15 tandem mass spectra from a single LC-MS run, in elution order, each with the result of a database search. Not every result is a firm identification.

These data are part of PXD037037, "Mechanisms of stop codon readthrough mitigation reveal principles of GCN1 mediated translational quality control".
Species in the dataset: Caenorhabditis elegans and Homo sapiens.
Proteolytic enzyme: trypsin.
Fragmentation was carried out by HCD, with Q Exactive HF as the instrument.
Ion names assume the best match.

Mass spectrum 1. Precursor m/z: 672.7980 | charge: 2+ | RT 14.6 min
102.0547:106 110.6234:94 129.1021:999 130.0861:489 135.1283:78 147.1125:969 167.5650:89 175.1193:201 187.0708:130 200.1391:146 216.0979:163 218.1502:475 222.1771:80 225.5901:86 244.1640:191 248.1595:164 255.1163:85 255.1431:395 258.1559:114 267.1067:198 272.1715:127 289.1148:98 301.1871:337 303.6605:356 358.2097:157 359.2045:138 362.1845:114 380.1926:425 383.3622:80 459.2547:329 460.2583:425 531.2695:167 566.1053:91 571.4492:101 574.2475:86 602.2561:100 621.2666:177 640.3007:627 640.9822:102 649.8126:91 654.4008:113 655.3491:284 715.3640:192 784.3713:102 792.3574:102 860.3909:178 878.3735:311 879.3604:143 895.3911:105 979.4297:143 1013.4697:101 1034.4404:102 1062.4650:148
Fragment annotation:
  147.1125 y1 +K
  218.1502 y2 +A
  1013.4697 y8
  216.0979 b2 +SQ
  602.2561 b5 +DRD
  878.3735 b7 +FE
  979.4297 b8 +T
  129.1021 y1-H2O
  130.0861 y1-NH3
  200.1391 y2-H2O
  301.1871 y3-CH4SO
  640.3007 precursor-CH4SO++
  102.0547 immonium E
Proposed peptides:
- SQDRDFETM[Oxidation]AK at M+1 (99%)
Mods: oxidation on M9
Calculated monoisotopic mass: 1342.5823 Da
Intensity explained: 44%
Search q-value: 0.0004
Stretches of unproven order: S1-Q2, R4-D5, F6-E7

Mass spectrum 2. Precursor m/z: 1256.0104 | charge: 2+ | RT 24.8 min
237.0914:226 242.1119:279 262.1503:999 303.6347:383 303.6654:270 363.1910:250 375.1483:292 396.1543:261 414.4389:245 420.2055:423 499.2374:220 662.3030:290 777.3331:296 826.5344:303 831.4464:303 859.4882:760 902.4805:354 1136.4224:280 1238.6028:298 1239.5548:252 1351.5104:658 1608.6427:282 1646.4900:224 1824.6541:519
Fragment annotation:
  363.1910 y3 +SEK
  420.2055 y4 +G
  662.3030 y6 +NQ
  777.3331 y7 +D
  1136.4224 y10 +N[Deamidated]DE
  1351.5104 y12 +SQ
  375.1483 int. TSAD
Proposed peptides:
- ALTSADGASEEQSQN[Deamidated]DEDNQGSEK (80%)
- other (20%)

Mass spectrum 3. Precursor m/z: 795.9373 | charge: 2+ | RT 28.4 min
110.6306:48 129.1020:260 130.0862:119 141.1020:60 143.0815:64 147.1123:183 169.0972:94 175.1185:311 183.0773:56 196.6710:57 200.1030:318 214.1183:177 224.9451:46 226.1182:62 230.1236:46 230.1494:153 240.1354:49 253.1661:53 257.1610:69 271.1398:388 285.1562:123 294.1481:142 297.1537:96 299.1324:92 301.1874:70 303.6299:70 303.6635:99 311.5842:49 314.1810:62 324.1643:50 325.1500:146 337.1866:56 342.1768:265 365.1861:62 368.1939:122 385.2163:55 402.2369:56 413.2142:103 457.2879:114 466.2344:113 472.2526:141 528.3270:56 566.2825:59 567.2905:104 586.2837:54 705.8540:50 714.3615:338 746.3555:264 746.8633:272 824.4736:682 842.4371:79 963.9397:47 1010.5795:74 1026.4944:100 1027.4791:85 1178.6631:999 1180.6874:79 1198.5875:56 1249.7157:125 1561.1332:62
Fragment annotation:
  175.1185 y1 +R
  457.2879 y3 +PK[Carbamidomethyl]
  528.3270 y4 +A
  824.4736 y7 +PAQ
  1010.5795 y9 +SV
  1178.6631 y11 +PA
  200.1030 b2 +AQ
  271.1398 b3 +A
  342.1768 b4 +A
  413.2142 b5 +A
  183.0773 b2-NH3
  324.1643 b4-H2O
  325.1500 b4-NH3
  314.1810 a4
  385.2163 a5
  141.1020 int. AP-CO
  143.0815 int. AA
  169.0972 int. AP
  214.1183 int. AAA
  240.1354 int. AAP
  297.1537 int. PAQ
  368.1939 int. PAQA
Proposed peptides:
- AQAAAPASVPAQAPK[Carbamidomethyl]R (75%)
- other (25%)

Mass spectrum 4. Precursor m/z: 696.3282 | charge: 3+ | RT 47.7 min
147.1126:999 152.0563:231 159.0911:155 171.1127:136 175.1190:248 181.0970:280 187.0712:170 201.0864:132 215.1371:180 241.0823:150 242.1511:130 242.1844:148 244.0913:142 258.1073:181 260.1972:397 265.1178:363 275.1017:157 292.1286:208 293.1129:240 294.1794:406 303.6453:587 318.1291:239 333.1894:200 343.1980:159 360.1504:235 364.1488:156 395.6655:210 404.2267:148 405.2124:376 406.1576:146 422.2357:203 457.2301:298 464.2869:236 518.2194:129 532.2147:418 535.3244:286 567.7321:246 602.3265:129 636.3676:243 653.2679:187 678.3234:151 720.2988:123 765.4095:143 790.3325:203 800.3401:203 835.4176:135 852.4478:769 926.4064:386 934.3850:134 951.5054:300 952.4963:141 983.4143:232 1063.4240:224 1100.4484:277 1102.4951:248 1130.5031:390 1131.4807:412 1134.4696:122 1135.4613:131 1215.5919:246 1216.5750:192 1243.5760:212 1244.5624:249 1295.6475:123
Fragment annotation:
  147.1126 y1 +K
  294.1794 y2 +F
  422.2357 y3 +Q
  535.3244 y4 +L
  636.3676 y5 +T
  765.4095 y6 +E
  852.4478 y7 +S
  951.5054 y8 +V
  1295.6475 y12
  457.2301 b3 +RYH
  360.1504 b5++ +M[Oxidation]D
  790.3325 b6 +A
  395.6655 b6++
  934.3850 b8 +SG
  1063.4240 b9 +E
  532.2147 b9++
  1134.4696 b10 +A
  567.7321 b10++
  404.2267 y3-H2O
  405.2124 y3-NH3
  835.4176 y7-NH3
  258.1073 int. GEA
  318.1291 int. SET
  343.1980 int. TLQ
Proposed peptides:
- RYHM[Oxidation]DASGEAVSETLQFK at M+2 (99%)
Mods: oxidation on M4
Calculated monoisotopic mass: 2083.9633 Da
Intensity explained: 44%
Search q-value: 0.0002
Stretches of unproven order: R1-H3, M4-D5, S7-G8

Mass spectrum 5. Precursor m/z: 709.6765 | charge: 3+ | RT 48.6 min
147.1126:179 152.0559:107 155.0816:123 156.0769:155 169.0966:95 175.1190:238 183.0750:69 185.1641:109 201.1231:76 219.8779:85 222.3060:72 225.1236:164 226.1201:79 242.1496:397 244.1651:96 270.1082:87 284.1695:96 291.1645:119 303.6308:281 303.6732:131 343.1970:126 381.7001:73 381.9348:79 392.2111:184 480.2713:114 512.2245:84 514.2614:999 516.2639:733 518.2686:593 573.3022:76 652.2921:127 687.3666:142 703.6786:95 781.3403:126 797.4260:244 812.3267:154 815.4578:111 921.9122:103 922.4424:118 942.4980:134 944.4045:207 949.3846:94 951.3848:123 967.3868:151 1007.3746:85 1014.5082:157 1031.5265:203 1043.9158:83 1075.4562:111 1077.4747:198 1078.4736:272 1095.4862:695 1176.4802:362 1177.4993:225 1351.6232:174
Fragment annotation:
  147.1126 y1 +K
  284.1695 y2 +H
  1095.4862 y10
  514.2614 b4
  1031.5265 b8
  516.2639 b8++
  921.9122 b16++
  1077.4747 y10-H2O
  1078.4736 y10-NH3
  1014.5082 b8-NH3
  518.2686 int. DFRV
Proposed peptides:
- RLEDFRVDPPMGEEGNHK at M+1 (60%)
- other (40%)

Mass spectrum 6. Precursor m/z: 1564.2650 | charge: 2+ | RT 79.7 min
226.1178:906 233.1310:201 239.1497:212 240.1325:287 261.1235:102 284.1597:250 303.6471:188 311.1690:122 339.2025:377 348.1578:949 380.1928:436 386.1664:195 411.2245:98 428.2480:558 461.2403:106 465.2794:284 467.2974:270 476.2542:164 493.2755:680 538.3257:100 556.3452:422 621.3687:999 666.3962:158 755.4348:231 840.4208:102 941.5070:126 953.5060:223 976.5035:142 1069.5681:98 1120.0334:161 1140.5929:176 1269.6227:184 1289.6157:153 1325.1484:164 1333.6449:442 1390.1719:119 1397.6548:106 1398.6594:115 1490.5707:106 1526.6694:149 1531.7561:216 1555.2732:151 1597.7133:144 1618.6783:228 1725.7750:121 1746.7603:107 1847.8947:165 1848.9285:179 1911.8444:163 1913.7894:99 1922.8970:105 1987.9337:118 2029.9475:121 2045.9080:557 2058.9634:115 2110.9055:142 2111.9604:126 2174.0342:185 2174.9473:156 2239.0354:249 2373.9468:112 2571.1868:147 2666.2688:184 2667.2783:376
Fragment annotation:
  428.2480 y4
  556.3452 y5 +K
  755.4348 y7 +AQ
  941.5070 y9 +GE
  1069.5681 y10 +Q
  1140.5929 y11 +A
  1269.6227 y12 +E
  1398.6594 y13 +E
  2045.9080 y18
  2174.0342 y19 +K
  2666.2688 y24
  1333.6449 y24++
  1390.1719 y25++ +I
  348.1578 b3 +TVM[Oxidation]
  461.2403 b4 +I
  840.4208 b8
  953.5060 b9 +L
  2571.1868 b23
  411.2245 y4-NH3
  1325.1484 y24-NH3++
  284.1597 b3-CH4SO
  1531.7561 precursor-CH4SO++
  1555.2732 precursor-NH3++
  339.2025 int. PQL
  380.1928 int. PGPQ
  386.1664 int. EAQG
  467.2974 int. PQLK
  493.2755 int. PGPQL
  621.3687 int. PGPQLK
  2667.2783 y24 isotope
Proposed peptides:
- TVM[Oxidation]IPGPQLKPEEEYEEAQGEAQKPQLA at M+1 (90%)
Mods: oxidation on M3
Calculated monoisotopic mass: 3125.5227 Da
Intensity explained: 60%
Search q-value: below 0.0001
Stretches of unproven order: T1-M3, P5-Q8, P11-Y15, G20-E21, A22-Q23, P25-A28

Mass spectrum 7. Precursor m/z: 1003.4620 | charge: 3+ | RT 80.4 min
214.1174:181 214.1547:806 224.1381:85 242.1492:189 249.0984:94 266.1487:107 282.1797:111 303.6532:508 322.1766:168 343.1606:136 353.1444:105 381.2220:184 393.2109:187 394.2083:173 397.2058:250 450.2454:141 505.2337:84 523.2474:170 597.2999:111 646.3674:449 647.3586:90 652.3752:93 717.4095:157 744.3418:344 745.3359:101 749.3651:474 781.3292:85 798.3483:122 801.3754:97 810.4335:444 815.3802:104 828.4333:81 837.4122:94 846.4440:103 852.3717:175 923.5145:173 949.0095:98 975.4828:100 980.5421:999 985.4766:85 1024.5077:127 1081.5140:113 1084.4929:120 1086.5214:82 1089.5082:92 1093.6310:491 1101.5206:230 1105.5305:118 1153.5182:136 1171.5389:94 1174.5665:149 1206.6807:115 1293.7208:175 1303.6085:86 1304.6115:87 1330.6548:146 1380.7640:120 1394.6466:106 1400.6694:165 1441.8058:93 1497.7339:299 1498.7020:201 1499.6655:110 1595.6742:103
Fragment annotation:
  837.4122 y7
  1081.5140 y9 +ML
  1089.5082 b9
  798.3483 b13++
  1394.6466 y12-NH3
Proposed peptides:
- AGC[Carbamidomethyl]RNEKLC[Carbamidomethyl]FIMDESNMLDTGFLER at M+2 (50%)
- GWTGQESLSDSDPEM[Oxidation]WELLQREKDR (5%)
- other (45%)
More than one peptide fits the precursor and some of the fragments.

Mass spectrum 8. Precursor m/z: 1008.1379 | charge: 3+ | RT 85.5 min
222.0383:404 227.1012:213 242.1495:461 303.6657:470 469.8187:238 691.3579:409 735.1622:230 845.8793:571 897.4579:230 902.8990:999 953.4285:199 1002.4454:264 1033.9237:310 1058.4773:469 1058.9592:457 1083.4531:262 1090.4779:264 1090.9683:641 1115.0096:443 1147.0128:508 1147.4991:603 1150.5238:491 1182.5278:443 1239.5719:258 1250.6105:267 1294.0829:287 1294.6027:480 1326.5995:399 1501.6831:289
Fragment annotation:
  691.3579 y5
  845.8793 y15++
  902.8990 y16++ +N
  1033.9237 y18++ +M[Oxidation]D
  1090.4779 y19++ +L
  1147.0128 y20++ +L
  1182.5278 y21++ +A
  242.1495 b3 +GLA
  1147.4991 y10-NH3
  1115.0096 y20-CH4SO++
  1150.5238 y21-CH4SO++
Proposed peptides:
- GLAQSSLALLM[Oxidation]DNPGEENAASEDRWSSR at M+2 (90%)
Mods: oxidation on M11
Calculated monoisotopic mass: 3019.3941 Da
Intensity explained: 48%
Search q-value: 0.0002
Stretches of unproven order: G1-A3, Q4-L7, M11-D12, P14-D23, R24-R28

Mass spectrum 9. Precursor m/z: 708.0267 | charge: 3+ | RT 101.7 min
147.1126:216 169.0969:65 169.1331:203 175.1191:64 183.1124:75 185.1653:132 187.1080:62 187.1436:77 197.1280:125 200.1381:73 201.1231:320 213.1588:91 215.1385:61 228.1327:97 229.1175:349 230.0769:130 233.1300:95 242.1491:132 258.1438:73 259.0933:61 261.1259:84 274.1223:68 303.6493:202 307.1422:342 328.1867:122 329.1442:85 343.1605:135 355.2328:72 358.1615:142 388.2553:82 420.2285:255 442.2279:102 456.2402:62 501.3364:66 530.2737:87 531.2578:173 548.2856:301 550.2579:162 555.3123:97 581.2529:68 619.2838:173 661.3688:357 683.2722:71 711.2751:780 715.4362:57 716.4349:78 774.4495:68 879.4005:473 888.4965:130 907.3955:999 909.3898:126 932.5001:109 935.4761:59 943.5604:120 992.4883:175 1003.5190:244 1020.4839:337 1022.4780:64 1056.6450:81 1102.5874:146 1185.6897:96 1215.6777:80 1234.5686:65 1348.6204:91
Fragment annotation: no ion series assigned
Proposed peptides: no confident match

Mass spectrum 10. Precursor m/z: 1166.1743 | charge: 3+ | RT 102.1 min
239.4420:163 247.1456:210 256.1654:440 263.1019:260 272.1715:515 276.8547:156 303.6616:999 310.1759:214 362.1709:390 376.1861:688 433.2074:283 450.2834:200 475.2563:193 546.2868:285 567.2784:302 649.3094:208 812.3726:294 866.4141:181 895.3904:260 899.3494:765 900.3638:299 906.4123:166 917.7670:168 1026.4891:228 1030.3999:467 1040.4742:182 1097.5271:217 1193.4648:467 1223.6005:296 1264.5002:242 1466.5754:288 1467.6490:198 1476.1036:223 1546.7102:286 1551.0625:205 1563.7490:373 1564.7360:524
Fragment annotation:
  310.1759 y2 +YK
  567.2784 y4 +QE
  899.3494 y7 +GC[Carbamidomethyl]D
  1030.3999 y8 +M
  1193.4648 y9 +Y
  1264.5002 y10 +A
  1466.5754 y12 +SD
  376.1861 b3 +LDF
  475.2563 b4 +V
  546.2868 b5 +A
  362.1709 int. DFV
  433.2074 int. DFVA
Proposed peptides:
- LDFVAPATGAHNYTLYFM[Oxidation]SDAYMGC[Carbamidomethyl]DQEYK at M+2 (85%)
- other (15%)
Mods: oxidation on M18 and carbamidomethylation on C25
Calculated monoisotopic mass: 3493.4941 Da
Intensity explained: 39%
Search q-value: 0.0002
Stretches of unproven order: L1-F3, P6-M18, S19-D20, G24-D26, Q27-E28, Y29-K30

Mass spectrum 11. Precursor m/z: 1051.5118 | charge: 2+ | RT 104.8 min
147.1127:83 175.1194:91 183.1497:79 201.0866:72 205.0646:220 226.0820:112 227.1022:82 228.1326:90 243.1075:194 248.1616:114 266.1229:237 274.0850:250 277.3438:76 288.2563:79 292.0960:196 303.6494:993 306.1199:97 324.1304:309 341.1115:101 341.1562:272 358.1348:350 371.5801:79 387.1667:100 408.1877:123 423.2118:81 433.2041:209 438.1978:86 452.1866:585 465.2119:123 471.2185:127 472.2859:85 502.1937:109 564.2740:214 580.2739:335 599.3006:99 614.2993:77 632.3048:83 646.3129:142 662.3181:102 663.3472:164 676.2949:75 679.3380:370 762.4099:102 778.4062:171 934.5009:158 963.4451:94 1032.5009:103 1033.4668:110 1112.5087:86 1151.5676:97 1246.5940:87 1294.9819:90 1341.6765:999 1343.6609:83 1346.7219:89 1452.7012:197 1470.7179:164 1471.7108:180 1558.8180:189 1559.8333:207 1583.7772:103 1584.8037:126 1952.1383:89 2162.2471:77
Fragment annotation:
  147.1127 y1 +K
  433.2041 y4 +GND
  580.2739 y5 +F
  679.3380 y6 +V
  778.4062 y7 +V
  934.5009 y9 +GV
  1341.6765 y13
  1470.7179 y14 +E
  205.0646 b2 +GM[Oxidation]
  292.0960 b3 +S
  632.3048 b6 +LNL
  662.3181 y6-NH3
  1452.7012 y14-H2O
  274.0850 b3-H2O
  387.1667 b4-H2O
  502.1937 b5-NH3
  614.2993 b6-H2O
  408.1877 int. PD[Dehydrated]NV
  465.2119 int. PD[Dehydrated]NVG
  564.2740 int. PD[Dehydrated]NVGV
  1471.7108 y14 isotope
Proposed peptides:
- GM[Oxidation]SLNLEPD[Dehydrated]NVGVVVFGNDK (85%)
- other (15%)
Mods: oxidation on M2 and dehydration on D9
Calculated monoisotopic mass: 2101.0150 Da
Intensity explained: 40%
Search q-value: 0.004
Stretches of unproven order: G1-M2, L4-L6, P8-V11, G12-V13, G17-D19

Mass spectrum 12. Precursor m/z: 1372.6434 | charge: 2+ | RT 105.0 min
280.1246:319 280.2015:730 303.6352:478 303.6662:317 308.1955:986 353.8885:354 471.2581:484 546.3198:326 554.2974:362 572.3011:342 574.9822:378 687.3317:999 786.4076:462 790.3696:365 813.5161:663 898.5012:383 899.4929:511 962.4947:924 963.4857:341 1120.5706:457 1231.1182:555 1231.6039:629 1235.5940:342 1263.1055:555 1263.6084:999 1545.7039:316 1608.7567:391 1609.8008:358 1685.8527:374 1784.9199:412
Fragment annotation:
  687.3317 y5
  1231.6039 y10
  962.4947 b8
Proposed peptides:
- LTEKQAQYLGMSC[Carbamidomethyl]DGPFKPDHYR at M+3 (40%)
- LTEKQ[Deamidated]AQYLGMSC[Carbamidomethyl]DGPFKPDHYR at M+2 (10%)
- LTEKQAQ[Deamidated]YLGMSC[Carbamidomethyl]DGPFKPDHYR at M+2 (10%)
- other (40%)
Either deamidation, or the instrument picked a heavier isotope.

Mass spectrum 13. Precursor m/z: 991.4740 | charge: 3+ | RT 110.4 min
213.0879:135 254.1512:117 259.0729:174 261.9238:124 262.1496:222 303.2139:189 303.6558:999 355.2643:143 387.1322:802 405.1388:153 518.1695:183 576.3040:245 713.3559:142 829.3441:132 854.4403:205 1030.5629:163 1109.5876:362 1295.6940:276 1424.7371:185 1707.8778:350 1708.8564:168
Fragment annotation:
  303.2139 y2 +RK
  576.3040 y5 +GTD
  1109.5876 y10
  1295.6940 y12 +SV
  1424.7371 y13 +E
  1707.8778 y15 +PW
  854.4403 y15++
  405.1388 b3 +EM[Oxidation]Q
  213.0879 b2-CH4SO
  259.0729 b2-H2O
  387.1322 b3-H2O
  518.1695 b4-H2O
Proposed peptides:
- EM[Oxidation]QMIDLQTGTPWESVTFTALGTDRK at M+1 (85%)
- other (15%)
Mods: oxidation on M2
Calculated monoisotopic mass: 2970.4103 Da
Intensity explained: 60%
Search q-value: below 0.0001
Stretches of unproven order: E1-Q3, M4-T11, P12-W13, S15-V16, T17-L21, G22-D24, R25-K26

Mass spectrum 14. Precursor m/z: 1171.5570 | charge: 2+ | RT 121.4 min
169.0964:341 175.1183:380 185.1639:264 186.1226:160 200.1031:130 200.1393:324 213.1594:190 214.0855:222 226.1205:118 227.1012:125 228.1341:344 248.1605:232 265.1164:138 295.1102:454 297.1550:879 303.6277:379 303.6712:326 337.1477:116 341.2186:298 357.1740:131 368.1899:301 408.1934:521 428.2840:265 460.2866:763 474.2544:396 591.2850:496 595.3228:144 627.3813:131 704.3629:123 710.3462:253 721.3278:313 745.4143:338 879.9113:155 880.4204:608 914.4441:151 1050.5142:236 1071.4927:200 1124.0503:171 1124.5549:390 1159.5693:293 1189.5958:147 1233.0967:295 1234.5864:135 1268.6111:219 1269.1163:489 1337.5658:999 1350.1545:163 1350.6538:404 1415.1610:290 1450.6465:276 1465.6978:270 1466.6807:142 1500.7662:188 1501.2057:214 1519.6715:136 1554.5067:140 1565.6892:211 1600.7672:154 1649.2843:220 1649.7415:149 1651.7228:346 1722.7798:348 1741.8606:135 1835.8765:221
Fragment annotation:
  175.1183 y1 +R
  721.3278 y6
  1337.5658 y11
  1450.6465 y12 +L
  1651.7228 y14 +SN
  1722.7798 y15 +A
  1835.8765 y16 +L
  295.1102 b2 +FM[Oxidation]
  408.1934 b3 +L
  627.3813 b6-CH4SO
Proposed peptides:
- FM[Oxidation]LVLASNLPEQFDC[Carbamidomethyl]AIN[Deamidated]SR (65%)
- other (35%)

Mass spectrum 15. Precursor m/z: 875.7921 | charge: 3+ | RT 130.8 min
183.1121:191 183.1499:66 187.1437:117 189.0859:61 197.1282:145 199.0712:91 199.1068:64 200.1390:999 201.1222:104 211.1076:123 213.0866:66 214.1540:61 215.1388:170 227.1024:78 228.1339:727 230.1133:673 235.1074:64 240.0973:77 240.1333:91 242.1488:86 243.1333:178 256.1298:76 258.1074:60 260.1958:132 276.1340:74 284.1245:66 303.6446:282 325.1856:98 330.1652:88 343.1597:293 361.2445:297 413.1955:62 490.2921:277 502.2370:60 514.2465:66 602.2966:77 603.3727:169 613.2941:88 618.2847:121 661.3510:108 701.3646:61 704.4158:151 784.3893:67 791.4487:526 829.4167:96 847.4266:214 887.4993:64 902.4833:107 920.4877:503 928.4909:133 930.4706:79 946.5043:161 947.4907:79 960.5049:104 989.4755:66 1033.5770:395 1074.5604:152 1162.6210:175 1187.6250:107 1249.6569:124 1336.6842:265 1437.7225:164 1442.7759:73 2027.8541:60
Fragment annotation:
  260.1958 y2 +LK
  361.2445 y3 +T
  490.2921 y4 +E
  603.3727 y5 +L
  704.4158 y6 +T
  791.4487 y7 +S
  920.4877 y8 +E
  1033.5770 y9 +L
  1162.6210 y10 +E
  1249.6569 y11 +S
  1336.6842 y12 +S
  1437.7225 y13 +T
  228.1339 b2 +NL
  343.1597 b3 +D
  618.2847 b5 +FQ
  847.4266 b7 +KT
  946.5043 b8 +V
  1074.5604 b9 +Q
  1187.6250 b10 +L
  902.4833 y8-H2O
  211.1076 b2-NH3
  829.4167 b7-H2O
  928.4909 b8-H2O
  200.1390 a2
  183.1121 int. TV-H2O
  187.1437 int. LT-CO
  189.0859 int. TS
  197.1282 int. LT-H2O
  201.1222 int. TV
  214.1540 int. QL-CO
  215.1388 int. LT
  242.1488 int. QL
  243.1333 int. EL
  276.1340 int. FQ
  330.1652 int. SEL
Proposed peptides:
- NLDFQKTVQLTSSELESTLETLK at M+1 (99%)
Mods: none
Calculated monoisotopic mass: 2623.3592 Da
Intensity explained: 72%
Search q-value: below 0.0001
Stretches of unproven order: N1-L2, F4-Q5, K6-T7, L22-K23